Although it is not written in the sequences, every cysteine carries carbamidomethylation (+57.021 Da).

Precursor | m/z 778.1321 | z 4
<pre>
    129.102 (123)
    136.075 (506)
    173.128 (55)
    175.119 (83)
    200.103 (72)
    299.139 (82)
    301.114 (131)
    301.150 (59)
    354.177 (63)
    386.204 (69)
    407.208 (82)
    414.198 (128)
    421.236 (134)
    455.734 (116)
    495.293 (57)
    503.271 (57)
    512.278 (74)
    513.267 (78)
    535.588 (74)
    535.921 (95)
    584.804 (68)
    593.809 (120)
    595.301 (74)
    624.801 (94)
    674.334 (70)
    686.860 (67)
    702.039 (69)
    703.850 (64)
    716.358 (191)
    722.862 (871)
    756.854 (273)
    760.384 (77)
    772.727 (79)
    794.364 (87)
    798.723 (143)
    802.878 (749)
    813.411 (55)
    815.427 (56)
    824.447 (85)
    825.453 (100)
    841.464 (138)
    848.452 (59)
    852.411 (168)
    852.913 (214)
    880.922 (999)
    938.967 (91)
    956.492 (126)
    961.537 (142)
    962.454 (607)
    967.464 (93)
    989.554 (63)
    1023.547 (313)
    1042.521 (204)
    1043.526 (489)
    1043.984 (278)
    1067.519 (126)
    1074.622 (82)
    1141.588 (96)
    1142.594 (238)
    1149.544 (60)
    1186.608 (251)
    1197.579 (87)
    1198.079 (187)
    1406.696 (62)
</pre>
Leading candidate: AGATASKEPPLYYGVCPVYEDVPARNER
Probability: 99%
Theoretical neutral mass: 3108.4975 Da
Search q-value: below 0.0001
Source protein: Ankyrin repeat and LEM domain-containing protein 2 (ANKLE2, Q86XL3)
Species: Homo sapiens
Matched peaks: [(136.08, "immonium Y"), (175.12, "y1"), (200.10, "b3"), (301.15, "b4"), (354.18, "b5-H2O"), (407.21, "b9++"), (421.24, "y7++"), (455.73, "b10++"), (503.27, "b11-H2O++"), (512.28, "b11++"), (535.59, "y13+++"), (535.92, "y13+++ iso1"), (584.80, "b12-H2O++"), (593.81, "b12++"), (624.80, "y10++"), (674.33, "y11++"), (703.85, "b14++"), (716.36, "b8"), (722.86, "y12++"), (794.36, "y13-NH3++"), (798.72, "y20+++"), (802.88, "y13++"), (813.41, "b9"), (841.46, "y7"), (852.41, "y14++"), (852.91, "y14++ iso1"), (880.92, "y15++"), (956.49, "y8"), (962.45, "y16++"), (1023.55, "b11"), (1043.98, "y17++"), (1067.52, "y9-H2O"), (1186.61, "b12"), (1197.58, "y20++"), (1198.08, "y20++ iso1"), (1406.70, "b14")]

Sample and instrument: The sample material stems from Homo sapiens. Sample details: strain: U2OS; material: cells; genotype: overexpression of TMEM55B-GFP; extract: GFP immunoprecipitation, gel bands. Digestion was done with trypsin. The instrument in this experiment was Orbitrap Fusion Lumos; ions were fragmented by HCD.